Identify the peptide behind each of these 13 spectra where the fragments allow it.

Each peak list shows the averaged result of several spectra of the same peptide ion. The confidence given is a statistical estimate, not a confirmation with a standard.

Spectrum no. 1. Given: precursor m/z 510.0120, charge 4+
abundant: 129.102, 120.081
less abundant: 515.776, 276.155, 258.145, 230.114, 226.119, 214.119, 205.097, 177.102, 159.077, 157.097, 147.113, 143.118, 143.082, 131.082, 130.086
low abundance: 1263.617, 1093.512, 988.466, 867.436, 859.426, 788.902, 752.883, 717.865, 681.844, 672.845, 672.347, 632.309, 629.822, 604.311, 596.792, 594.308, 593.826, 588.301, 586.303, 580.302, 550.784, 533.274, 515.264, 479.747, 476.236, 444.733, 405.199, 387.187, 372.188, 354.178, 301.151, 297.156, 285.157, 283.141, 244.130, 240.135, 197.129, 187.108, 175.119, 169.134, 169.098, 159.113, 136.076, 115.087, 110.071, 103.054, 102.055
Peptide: FGVSAAAAVAVAAGPVEAAEEK, carrying a sodium ion in place of a proton (+21.982 Da) at an undetermined site, 0.99
Species: Escherichia coli
Labelled peaks:
102.055: Imm-E
115.087: int AA-CO
120.081: Imm-F
129.102: y1-H2O
130.086: y1-NH3
131.082: int SA-CO
143.082: int AA
147.113: y1
157.097: int GV
159.077: int SA
159.113: int VS-CO
169.098: int VS-H2O
169.134: int PV-CO
177.102: a2
187.108: int VS
197.129: int PV
205.097: b2
214.119: int AAA
226.119: int AGP
230.114: int SAA
244.130: int GVS
258.145: y2-H2O
276.155: y2
285.157: int AAAA
297.156: int AAGP
301.151: int SAAA
387.187: y3-H2O
405.199: y3
476.236: y4
515.264: b6-H2O
533.274: b6
586.303: b7-H2O
596.792: y12++
604.311: b7
632.309: y13++
672.845: y14-H2O++
681.844: y14++
752.883: y16++
867.436: y19++
1093.512: y11
1263.617: y13

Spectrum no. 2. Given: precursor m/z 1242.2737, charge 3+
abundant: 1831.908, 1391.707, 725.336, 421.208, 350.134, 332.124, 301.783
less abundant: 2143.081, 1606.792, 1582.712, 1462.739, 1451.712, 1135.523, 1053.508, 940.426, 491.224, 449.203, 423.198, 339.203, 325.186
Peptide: FSDVPNLTSLC(cam)YNAPLTPQGSAPLQLSQPHHTAY, 0.90
Share of listed intensity explained: 80%; Species: Escherichia coli; Residues whose order the peaks leave open: F1-D3, P5-A14, P15-T17, P18-Q19, G20-S21, P23-Q25, S27-Q28, P29-H30, H31-Y34
Labelled peaks:
325.186: int PNL
332.124: b3-H2O
339.203: int PLQ
350.134: b3
421.208: a4
449.203: b4
491.224: y4
725.336: y6
940.426: y8
1053.508: y9
1391.707: y12
1462.739: y13
1582.712: b14
1606.792: y15
1831.908: y17
2143.081: y20

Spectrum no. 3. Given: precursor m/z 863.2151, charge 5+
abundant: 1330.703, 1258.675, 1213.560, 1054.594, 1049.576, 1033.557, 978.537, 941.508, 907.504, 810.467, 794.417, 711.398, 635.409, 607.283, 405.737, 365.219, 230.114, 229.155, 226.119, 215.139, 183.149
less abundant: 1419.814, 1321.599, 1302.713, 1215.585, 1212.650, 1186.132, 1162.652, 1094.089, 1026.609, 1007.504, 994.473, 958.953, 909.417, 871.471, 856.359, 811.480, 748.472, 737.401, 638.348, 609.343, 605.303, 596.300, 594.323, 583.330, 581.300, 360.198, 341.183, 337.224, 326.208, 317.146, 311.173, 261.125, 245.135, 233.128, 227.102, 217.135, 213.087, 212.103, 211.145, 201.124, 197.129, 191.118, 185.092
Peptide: GESSLFSRDQVDYMDVSTQQVVSVGASLIPFLEHDDANR, 0.60; anything else, 0.40
Labelled peaks:
360.198: y3
607.283: y10++
856.359: y7
1213.560: y10
1321.599: b12

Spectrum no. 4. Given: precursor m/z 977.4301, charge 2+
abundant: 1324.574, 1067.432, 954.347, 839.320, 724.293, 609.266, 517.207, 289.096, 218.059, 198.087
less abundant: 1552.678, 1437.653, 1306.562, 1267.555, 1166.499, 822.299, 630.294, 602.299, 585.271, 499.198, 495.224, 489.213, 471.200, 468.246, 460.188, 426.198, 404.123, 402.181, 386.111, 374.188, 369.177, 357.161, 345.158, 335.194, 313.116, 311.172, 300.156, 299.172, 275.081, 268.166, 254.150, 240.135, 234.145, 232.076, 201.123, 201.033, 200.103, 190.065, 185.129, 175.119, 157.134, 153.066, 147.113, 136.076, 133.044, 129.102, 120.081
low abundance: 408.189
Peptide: GC(cam)AIDIGTVIDN(deam)DNC(cam)TSK, 0.98
Share of listed intensity explained: 70%; Species: Escherichia coli; Residues whose order the peaks leave open: G1-C2
Labelled peaks:
129.102: y1-H2O
133.044: Imm-C(cam)
147.113: y1
157.134: int AI-CO
185.129: int AI
190.065: a2
201.123: int TV
218.059: b2
232.076: int C(cam)A
234.145: y2
275.081: int NC(cam)
289.096: b3
300.156: int AID
335.194: y3
345.158: int C(cam)AI
374.188: a4
402.181: b4
460.188: int C(cam)AID
489.213: a5
495.224: y4
499.198: b5-H2O
517.207: b5
602.299: a6
609.266: y5
630.294: b6
724.293: y6
822.299: y7-NH3
839.320: y7
954.347: y8
1067.432: y9
1166.499: y10
1267.555: y11
1306.562: y12-H2O
1324.574: y12
1437.653: y13
1552.678: y14

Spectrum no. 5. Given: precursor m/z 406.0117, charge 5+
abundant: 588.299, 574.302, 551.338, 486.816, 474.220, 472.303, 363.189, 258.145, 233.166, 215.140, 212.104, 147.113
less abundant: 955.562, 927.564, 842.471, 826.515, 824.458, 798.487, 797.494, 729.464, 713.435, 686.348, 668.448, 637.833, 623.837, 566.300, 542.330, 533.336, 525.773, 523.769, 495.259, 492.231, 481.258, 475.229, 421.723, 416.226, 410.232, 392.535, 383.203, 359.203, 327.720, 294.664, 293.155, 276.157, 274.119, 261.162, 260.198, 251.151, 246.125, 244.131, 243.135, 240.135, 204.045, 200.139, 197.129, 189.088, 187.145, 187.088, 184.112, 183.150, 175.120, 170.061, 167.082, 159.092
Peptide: FLPNLHSHRFWVESEK, 0.90
Share of listed intensity explained: 29%; Species: Escherichia coli; Residues whose order the peaks leave open: F1-L2, P3-V12
Labelled peaks:
147.113: y1
159.092: Imm-W
233.166: a2
258.145: y2-H2O
261.162: b2
276.157: y2
363.189: y3
474.220: y4-H2O
475.229: y4-H2O isotope
492.231: y4
686.348: int PNLHSH

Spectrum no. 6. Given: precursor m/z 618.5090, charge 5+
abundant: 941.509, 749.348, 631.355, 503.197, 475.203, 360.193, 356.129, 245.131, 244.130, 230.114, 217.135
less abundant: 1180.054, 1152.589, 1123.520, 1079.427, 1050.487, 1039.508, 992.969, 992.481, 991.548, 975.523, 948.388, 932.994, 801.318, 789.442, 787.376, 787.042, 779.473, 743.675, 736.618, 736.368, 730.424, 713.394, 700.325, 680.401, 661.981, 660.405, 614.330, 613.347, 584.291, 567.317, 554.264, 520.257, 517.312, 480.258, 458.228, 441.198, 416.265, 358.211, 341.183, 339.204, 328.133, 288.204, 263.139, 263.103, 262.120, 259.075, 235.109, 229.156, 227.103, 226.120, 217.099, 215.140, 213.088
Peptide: FDFSHNEAMKPEEIRAVEDLVNTQIR, 0.90
Share of listed intensity explained: 34%; Species: Escherichia coli; Residues whose order the peaks leave open: F1-D2, F3-A8, P11-D19, I25-R26
Labelled peaks:
235.109: a2
263.103: b2
288.204: y2
416.265: y3
517.312: y4
613.347: y5-H2O
614.330: y5-NH3
631.355: y5
713.394: y6-NH3
730.424: y6
749.348: b19+++
787.042: b20+++
787.376: b20+++ isotope
932.994: y16-NH3++
941.509: y16++
948.388: b8
992.481: b17-H2O++
992.969: b17-NH3++
1079.427: b9
1123.520: b19++
1180.054: b20++

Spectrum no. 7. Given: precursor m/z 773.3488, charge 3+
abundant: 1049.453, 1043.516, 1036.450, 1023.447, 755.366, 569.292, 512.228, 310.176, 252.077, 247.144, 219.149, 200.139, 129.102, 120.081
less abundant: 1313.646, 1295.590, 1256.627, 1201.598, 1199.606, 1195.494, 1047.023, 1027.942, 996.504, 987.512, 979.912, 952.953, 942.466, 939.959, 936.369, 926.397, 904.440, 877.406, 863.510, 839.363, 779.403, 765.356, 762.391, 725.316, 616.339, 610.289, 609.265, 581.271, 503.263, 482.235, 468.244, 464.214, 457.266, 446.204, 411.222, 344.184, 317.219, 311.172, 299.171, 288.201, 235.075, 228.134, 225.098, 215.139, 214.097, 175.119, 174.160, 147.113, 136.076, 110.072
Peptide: FVLTDRFEN(deam)GDPSNDQSYGR, 0.99
Share of listed intensity explained: 40%; Species: Escherichia coli; Residues whose order the peaks leave open: F1-V2, T4-N9, G10-D11, S17-G19
Labelled peaks:
120.081: Imm-F
136.076: Imm-Y
175.119: y1
215.139: int LT
219.149: a2
247.144: b2
482.235: y4
512.228: y9++
610.289: y5
725.316: y6
839.363: y7
926.397: y8
979.912: y17++
1023.447: y9
1027.942: y18-NH3++
1036.450: y18++
1195.494: y11
1295.590: b11

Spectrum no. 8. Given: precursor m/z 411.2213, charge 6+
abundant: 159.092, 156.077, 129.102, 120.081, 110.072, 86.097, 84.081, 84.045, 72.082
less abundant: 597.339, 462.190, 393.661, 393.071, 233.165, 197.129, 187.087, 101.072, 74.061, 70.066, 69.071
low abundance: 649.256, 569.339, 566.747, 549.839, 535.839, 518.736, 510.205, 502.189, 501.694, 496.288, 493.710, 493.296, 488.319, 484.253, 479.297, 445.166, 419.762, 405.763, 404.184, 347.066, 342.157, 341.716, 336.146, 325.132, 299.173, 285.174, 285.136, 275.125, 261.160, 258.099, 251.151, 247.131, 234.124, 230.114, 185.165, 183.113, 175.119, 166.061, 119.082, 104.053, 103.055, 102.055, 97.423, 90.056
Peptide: FIKPTRELITQVIHHFC(cam)WH, 0.99
Share of listed intensity explained: 78%; Species: Escherichia coli; Residues whose order the peaks leave open: F1-I2, K3-L8, T10-V12
Labelled peaks:
70.066: Imm-P
72.082: Imm-V
74.061: Imm-T
84.045: Imm-E-H2O
84.081: Imm-K-NH3
86.097: Imm-L/I
101.072: Imm-Q
102.055: Imm-E
110.072: Imm-H
120.081: Imm-F
156.077: y1
159.092: Imm-W
230.114: int TQ
233.165: a2
247.131: int HH-CO
251.151: int IH
261.160: b2
275.125: int HH
285.136: int HF
285.174: b5-H2O++
325.132: y4++
342.157: y2
393.661: y5++
445.166: int HFC(cam)
462.190: y6++
484.253: int PTRE
493.296: b8++
502.189: y3
518.736: y7++
549.839: b9++
597.339: int PTREL
649.256: y4

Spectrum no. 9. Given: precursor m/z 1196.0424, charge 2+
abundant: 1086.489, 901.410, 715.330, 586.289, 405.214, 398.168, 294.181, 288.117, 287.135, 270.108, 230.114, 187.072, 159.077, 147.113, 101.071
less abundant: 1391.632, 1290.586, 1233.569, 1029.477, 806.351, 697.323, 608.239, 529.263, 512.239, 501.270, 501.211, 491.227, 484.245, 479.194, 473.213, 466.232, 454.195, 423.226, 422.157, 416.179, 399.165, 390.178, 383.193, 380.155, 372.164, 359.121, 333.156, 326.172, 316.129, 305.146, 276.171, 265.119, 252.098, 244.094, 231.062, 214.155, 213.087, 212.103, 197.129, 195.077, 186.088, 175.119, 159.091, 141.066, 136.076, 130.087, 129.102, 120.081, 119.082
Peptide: GETQIN(deam)DQLTGFGQWEYEFK, 0.99
Share of listed intensity explained: 80%; Species: Escherichia coli; Residues whose order the peaks leave open: G1-E2, N6-L9
Labelled peaks:
101.071: Imm-Q
120.081: Imm-F
129.102: y1-H2O
130.087: y1-NH3
136.076: Imm-Y
147.113: y1
159.077: a2
159.091: Imm-W
186.088: int GQ
187.072: b2
212.103: int TQ-H2O
230.114: int TQ
231.062: int N(deam)D
244.094: int DQ
270.108: b3-H2O
276.171: y2-H2O
288.117: b3
294.181: y2
316.129: int WE
333.156: int FGQ
359.121: int N(deam)DQ
372.164: int GQW
390.178: int GFGQ
398.168: b4-H2O
399.165: b4-H2O isotope
405.214: y3-H2O
416.179: b4
422.157: int EYE
423.226: y3
479.194: int WEY
501.211: int GQWE
501.270: a5
512.239: b5-NH3
529.263: b5
586.289: y4
608.239: int WEYE
697.323: y5-H2O
715.330: y5
901.410: y6
1029.477: y7
1086.489: y8
1233.569: y9
1290.586: y10
1391.632: y11

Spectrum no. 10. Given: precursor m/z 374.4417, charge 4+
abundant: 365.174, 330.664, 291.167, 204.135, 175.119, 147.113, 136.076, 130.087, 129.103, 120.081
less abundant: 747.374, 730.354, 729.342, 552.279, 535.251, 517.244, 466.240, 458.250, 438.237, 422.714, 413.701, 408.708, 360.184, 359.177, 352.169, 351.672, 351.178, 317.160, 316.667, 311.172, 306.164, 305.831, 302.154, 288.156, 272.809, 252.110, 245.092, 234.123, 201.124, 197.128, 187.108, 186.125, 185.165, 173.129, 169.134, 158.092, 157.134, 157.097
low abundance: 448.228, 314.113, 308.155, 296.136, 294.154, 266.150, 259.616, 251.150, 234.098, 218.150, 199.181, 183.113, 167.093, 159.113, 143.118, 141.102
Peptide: GGHLTHGSPVNFSGK, 0.99
Share of listed intensity explained: 61%; Species: Escherichia coli; Residues whose order the peaks leave open: G2-H3, L4-T5, S8-V10
Labelled peaks:
120.081: Imm-F
129.103: y1-H2O
130.087: y1-NH3
147.113: y1
169.134: int PV-CO
186.125: y2-H2O
187.108: y2-NH3
197.128: int PV
204.135: y2
234.098: b3-H2O
251.150: int HL
252.110: b3
291.167: y3
296.136: int THG
302.154: b6++
311.172: int PVN
330.664: b7++
360.184: y14++++
365.174: b8-H2O++
413.701: b9-H2O++
438.237: y4
448.228: b5-H2O
466.240: b5
535.251: y5-NH3
552.279: y5
729.342: b8-H2O
730.354: b8-H2O isotope

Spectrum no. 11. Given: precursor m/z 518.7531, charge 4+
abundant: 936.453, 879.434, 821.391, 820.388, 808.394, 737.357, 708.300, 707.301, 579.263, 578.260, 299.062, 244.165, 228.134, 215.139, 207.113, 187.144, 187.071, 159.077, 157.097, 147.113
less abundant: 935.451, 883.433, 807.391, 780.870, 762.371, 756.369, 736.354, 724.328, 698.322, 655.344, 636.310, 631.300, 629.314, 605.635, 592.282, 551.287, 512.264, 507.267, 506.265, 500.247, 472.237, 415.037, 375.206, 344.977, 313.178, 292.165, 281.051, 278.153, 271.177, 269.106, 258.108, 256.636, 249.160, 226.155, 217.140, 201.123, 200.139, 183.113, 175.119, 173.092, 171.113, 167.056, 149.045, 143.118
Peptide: GEAYKKPDHYEEIHMPK, 0.99
Share of listed intensity explained: 29%; Species: Escherichia coli; Residues whose order the peaks leave open: G1-E2, Y4-K5, P7-D8, H9-Y10
Labelled peaks:
147.113: y1
159.077: a2
187.071: b2
226.155: y2-H2O
244.165: y2
256.636: y4++
258.108: b3
313.178: y5++
375.206: y3
472.237: y15++++
512.264: y4
592.282: y9++
605.635: y14+++
629.314: y15+++
698.322: y11++
724.328: b12++
762.371: y12++
780.870: b13++
883.433: y7

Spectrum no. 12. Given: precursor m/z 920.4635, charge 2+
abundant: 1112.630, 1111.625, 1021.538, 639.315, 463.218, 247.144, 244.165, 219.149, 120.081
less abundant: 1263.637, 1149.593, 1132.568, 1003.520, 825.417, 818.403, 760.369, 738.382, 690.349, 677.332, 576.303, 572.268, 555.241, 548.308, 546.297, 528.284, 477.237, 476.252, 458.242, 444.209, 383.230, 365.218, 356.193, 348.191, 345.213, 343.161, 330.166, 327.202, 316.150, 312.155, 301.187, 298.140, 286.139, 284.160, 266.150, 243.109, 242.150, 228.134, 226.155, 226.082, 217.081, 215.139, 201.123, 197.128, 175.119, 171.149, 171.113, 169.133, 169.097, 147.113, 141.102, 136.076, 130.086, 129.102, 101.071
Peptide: FVTDLN(deam)QPVSVYMTPK, 0.99
Share of listed intensity explained: 65%; Species: Escherichia coli; Residues whose order the peaks leave open: F1-V2, P8-V9
Labelled peaks:
101.071: Imm-Q
120.081: Imm-F
129.102: y1-H2O
130.086: y1-NH3
136.076: Imm-Y
147.113: y1
169.133: int PV-CO
197.128: int PV
201.123: int VT
217.081: int TD
219.149: a2
226.155: y2-H2O
244.165: y2
247.144: b2
266.150: int PVS-H2O
284.160: int PVS
298.140: int VTD-H2O
312.155: int TDL-H2O
316.150: int VTD
327.202: y3-H2O
330.166: int TDL
345.213: y3
348.191: b3
383.230: int PVSV
458.242: y4-H2O
463.218: b4
476.252: y4
546.297: int PVSVY
548.308: a5
576.303: b5
639.315: y5
677.332: int PVSVYM
738.382: y6
825.417: y7
1003.520: y9-H2O
1021.538: y9
1132.568: y10-NH3
1149.593: y10

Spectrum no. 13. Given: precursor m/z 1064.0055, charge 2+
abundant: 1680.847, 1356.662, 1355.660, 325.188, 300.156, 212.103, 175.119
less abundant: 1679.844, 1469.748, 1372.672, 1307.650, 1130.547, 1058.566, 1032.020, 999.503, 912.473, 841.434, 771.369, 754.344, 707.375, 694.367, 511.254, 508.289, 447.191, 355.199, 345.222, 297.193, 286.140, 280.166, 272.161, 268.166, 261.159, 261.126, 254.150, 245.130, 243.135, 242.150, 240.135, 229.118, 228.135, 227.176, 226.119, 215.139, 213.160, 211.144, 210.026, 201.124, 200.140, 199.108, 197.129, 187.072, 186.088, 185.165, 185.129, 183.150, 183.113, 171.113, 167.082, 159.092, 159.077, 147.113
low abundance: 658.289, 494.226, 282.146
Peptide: GEIM(ox)PN(deam)IPQMSAFWYAVR, 0.55; GEIM(ox)PNIPQ(deam)MSAFWYAVR, 0.45
Species: Escherichia coli
Labelled peaks (first sequence):
159.077: a2
159.092: Imm-W
175.119: y1
187.072: b2
272.161: a3
282.146: b3-H2O
300.156: b3
345.222: y3
447.191: b4
508.289: y4
694.367: y5
754.344: b7-H2O
841.434: y6
912.473: y7
999.503: y8
1032.020: precursor-CH4SO++
1130.547: y9
1355.660: y11
1356.662: y11 isotope

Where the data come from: The origin of the sample is Escherichia coli. MS2 fragmentation method: HCD.